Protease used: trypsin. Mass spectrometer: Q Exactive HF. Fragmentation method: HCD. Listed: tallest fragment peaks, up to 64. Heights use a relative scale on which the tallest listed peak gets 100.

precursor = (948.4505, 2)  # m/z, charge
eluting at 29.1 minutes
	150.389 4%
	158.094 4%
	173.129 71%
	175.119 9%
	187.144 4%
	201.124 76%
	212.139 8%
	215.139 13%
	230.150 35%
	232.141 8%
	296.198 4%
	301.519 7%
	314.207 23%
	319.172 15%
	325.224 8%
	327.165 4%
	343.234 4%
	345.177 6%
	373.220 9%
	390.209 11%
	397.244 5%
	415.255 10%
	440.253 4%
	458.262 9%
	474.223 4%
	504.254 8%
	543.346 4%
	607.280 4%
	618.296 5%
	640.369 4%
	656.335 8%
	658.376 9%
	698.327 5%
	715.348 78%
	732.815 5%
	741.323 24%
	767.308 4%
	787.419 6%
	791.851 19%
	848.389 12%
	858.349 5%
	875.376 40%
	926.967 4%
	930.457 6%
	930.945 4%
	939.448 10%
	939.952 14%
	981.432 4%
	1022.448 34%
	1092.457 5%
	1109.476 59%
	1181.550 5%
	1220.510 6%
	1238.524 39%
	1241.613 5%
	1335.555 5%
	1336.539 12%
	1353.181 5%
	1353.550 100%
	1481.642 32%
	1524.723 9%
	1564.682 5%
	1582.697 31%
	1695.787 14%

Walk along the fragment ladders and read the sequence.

The precursor's neutral mass is 1894.886 Da, given m/z 948.4505 and charge 2+.

y ladder, starting at 19.018 for water plus a proton, read from the C-terminus:
y1 175.119: +156.101 = R
y2 232.141: +57.022 = G
y3 319.172: +87.031 = S
y4 390.209: +71.037 = A
y5 504.254: +114.045 = N
y6 618.296: +114.042 = N
y7 715.348: +97.052 = P
y8 875.376: +160.028 = C(+57.02)
y9 1022.448: +147.072 = F
y10 1109.476: +87.028 = S
y11 1238.524: +129.048 = E
y12 1353.550: +115.026 = D
y13 1481.642: +128.092 = K
y14 1582.697: +101.055 = T
y15 1695.787: +113.090 = L/I
The gap from the last y ion to the whole peptide (MH+) is 200.11, which corresponds to a gap, perhaps L/I + S, or T + V

b ladder, starting at 1.007 for a proton, read from the N-terminus:
b2 201.124: +200.117 = a gap, perhaps L/I + S, or T + V
b3 314.207: +113.083 = L/I
b4 415.255: +101.048 = T
b5 543.346: +128.091 = K
b6 658.376: +115.030 = D
b7 787.419: +129.043 = E
b(n) 1181.550: +394.131 = a gap of unknown composition

That gives [200.117 Da]LTKDESFC[Carbamidomethyl]PNNASGR; these steps do not settle the rest. Any L could be I.

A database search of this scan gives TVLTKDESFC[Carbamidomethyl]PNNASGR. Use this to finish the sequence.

The gap of 200.117 is TV, calculated 200.116.
Total: 1894.884 Da calculated, 1894.886 Da from the precursor.

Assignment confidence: near certain, 99%
Explained peaks: 158.094 is y1-NH3; 173.129 is a2; 175.119 is y1; 187.144 is int(LT-CO); 201.124 is b2; 212.139 is int(TK-H2O); 215.139 is int(LT); 230.150 is int(TK); 232.141 is y2; 296.198 is b3-H2O; 314.207 is b3; 319.172 is y3; 325.224 is int(LTK-H2O); 327.165 is int(TKD-H2O); 343.234 is int(LTK); 345.177 is int(TKD); 390.209 is y4; 397.244 is b4-H2O; 415.255 is b4; 458.262 is int(LTKD); 474.223 is int(TKDE); 504.254 is y5; 543.346 is b5; 618.296 is y6; 640.369 is b6-H2O; 658.376 is b6; 698.327 is y7-NH3; 715.348 is y7; 732.815 is y13-NH3++; 741.323 is y13++; 787.419 is b7; 791.851 is y14++; 848.389 is y15++; 858.349 is y8-NH3; 875.376 is y8; 939.448 is precursor-H2O++; 939.952 is precursor-H2O++ iso1; 1022.448 is y9; 1092.457 is y10-NH3; 1109.476 is y10; 1181.550 is b10; 1220.510 is y11-H2O; 1238.524 is y11; 1353.550 is y12; 1481.642 is y13; 1564.682 is y14-H2O; 1582.697 is y14; 1695.787 is y15